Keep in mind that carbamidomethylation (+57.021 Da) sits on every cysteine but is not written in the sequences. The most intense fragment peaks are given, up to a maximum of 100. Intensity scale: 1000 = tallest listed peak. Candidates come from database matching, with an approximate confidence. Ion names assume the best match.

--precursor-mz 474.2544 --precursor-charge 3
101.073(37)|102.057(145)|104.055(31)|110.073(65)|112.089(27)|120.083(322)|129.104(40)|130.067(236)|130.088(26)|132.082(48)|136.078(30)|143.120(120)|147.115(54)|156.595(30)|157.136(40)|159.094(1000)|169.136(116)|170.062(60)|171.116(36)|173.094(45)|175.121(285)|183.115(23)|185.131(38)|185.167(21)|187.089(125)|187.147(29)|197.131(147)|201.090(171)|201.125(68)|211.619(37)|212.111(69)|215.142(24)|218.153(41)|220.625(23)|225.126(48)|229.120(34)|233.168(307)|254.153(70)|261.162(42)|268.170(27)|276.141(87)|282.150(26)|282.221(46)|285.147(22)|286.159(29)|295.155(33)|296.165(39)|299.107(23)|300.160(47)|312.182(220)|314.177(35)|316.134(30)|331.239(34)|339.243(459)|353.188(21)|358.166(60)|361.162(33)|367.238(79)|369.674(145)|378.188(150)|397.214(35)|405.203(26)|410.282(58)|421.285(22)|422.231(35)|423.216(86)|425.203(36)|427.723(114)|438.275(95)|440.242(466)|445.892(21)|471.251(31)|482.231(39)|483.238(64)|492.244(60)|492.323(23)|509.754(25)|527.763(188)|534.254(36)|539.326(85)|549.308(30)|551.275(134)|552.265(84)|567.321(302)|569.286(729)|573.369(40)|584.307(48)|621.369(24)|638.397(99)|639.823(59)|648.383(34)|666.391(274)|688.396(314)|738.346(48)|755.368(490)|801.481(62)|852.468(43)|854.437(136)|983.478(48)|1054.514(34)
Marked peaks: 175.121 y1, 312.182 y2, 156.595 y2++, 440.242 y3, 220.625 y3++, 569.286 y4, 285.147 y4++, 755.368 y5, 378.188 y5++, 854.437 y6, 427.723 y6++, 983.478 y7, 492.244 y7++, 1054.514 y8, 527.763 y8++, 584.307 y9++, 171.116 b2, 254.153 b3, 367.238 b4, 438.275 b5, 567.321 b6, 666.391 b7, 852.468 b8, 295.155 y2-NH3, 422.231 y3-H2O, 423.216 y3-NH3, 212.111 y3-NH3++, 551.275 y4-H2O, 552.265 y4-NH3, 276.141 y4-H2O++, 738.346 y5-NH3, 369.674 y5-NH3++, 483.238 y7-H2O++, 549.308 b6-H2O, 648.383 b7-H2O, 143.120 a2, 339.243 a4, 410.282 a5, 539.326 a6, 638.397 a7, 157.136 internal LA-CO, 169.136 internal LT[Dehydrated]-CO, 173.094 internal AE-CO, 185.131 internal LA, 197.131 internal LT[Dehydrated], 201.090 internal AE, 201.125 internal EV-CO, 229.120 internal EV, 268.170 internal T[Dehydrated]LA, 282.150 internal AEV-H2O, 286.159 internal VW, 296.165 internal LAE-H2O, 300.160 internal AEV, 314.177 internal LAE, 316.134 internal WE, 397.214 internal T[Dehydrated]LAE, 101.073 imm Q, 102.057 imm E, 110.073 imm H, 112.089 imm R-NH3, 159.094 imm W
Call: GLT[Dehydrated]LAEVWEQHR
Reliability: 0.90
Elemental formula: C64H97N19O18; Calculated monoisotopic mass: 1419.7259 Da; Mass error: +10.9 ppm; Bonds covered: 10 of 11; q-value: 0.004; Taxon: Carnobacterium maltaromaticum; Observed mass: 1419.741 Da

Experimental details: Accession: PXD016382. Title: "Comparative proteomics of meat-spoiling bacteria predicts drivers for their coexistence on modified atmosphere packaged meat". Experimental condition: material: bacterial cells; medium: meat simulation medium; time: exponential growth phase. Cleavage enzyme: trypsin. The instrument in this experiment was Q Exactive HF-X; ions were fragmented by HCD.